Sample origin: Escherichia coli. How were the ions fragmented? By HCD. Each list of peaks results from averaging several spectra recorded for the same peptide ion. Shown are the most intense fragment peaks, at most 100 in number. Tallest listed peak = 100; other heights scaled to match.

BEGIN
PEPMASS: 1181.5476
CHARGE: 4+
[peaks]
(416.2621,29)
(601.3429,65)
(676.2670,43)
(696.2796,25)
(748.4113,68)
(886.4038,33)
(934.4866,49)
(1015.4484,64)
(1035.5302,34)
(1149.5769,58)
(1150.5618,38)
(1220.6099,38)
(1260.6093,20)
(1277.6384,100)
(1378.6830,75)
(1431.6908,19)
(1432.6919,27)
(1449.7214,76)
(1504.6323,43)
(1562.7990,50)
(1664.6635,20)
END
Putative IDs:
1) Q[Gln->pyro-Glu]PEHSNPLEC[Carbamidomethyl]DTLC[Carbamidomethyl]FM[Oxidation]GTTVVSGTAQAMVIATGANTWFGQLAGR, possible, 55%
2) Q[Gln->pyro-Glu]PEHSNPLEC[Carbamidomethyl]DTLC[Carbamidomethyl]FMGTTVVSGTAQAM[Oxidation]VIATGANTWFGQLAGR, unlikely, 35%
Source protein: Magnesium-transporting ATPase, P-type 1 (mgtA, P0ABB8)
Protein positions: 227-270
Taxon: Escherichia coli
Peak assignments, taking the likeliest candidate: {"416.2621": "y4", "601.3429": "y6", "748.4113": "y7", "934.4866": "y8", "1035.5302": "y9", "1149.5769": "y10", "1220.6099": "y11", "1277.6384": "y12", "1378.6830": "y13", "1449.7214": "y14", "1562.7990": "y15", "676.2670": "b6", "886.4038": "b8", "1015.4484": "b9", "696.2796": "b12²⁺", "1504.6323": "b13", "1664.6635": "b14", "1260.6093": "y12-NH3", "1432.6919": "y14-NH3", "1150.5618": "y10+i"}